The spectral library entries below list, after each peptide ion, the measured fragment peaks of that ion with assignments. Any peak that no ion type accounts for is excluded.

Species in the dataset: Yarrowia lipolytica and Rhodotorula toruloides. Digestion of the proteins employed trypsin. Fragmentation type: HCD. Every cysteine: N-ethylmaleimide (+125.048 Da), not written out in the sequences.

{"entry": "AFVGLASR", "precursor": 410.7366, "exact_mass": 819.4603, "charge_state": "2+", "mz_values": [120.080,129.101,157.096,158.092,175.118,191.117,219.112,219.148,223.639,242.149,245.123,247.143,262.150,270.180,301.684,316.160,318.178,333.187,341.218,375.205,401.731,446.271,485.285,486.268,503.292,584.347,585.332,602.361,749.423], "intensity_values": [37.08,1.17,1.49,1.31,6.82,74.41,42.14,6.70,1.90,1.43,2.88,2.26,2.76,1.64,2.42,2.65,2.09,10.66,1.33,1.34,1.15,10.02,1.40,1.93,100.00,1.79,2.07,91.89,3.03], "assignment": ["imm. F","internal VG-CO","internal VG","y1-NH3+","y1+","a2+","b2+","internal FV-CO","y4++","internal GLA","y2-NH3+","internal FV","y2+","internal VGL","y6++","y3-NH3+","b3+","y3+","internal VGLA","b4+","parent-H2O++","y4+","y5-H2O+","y5-NH3+","y5+","y6-H2O+","y6-NH3+","y6+","y7+"]}
Est. probability: 99%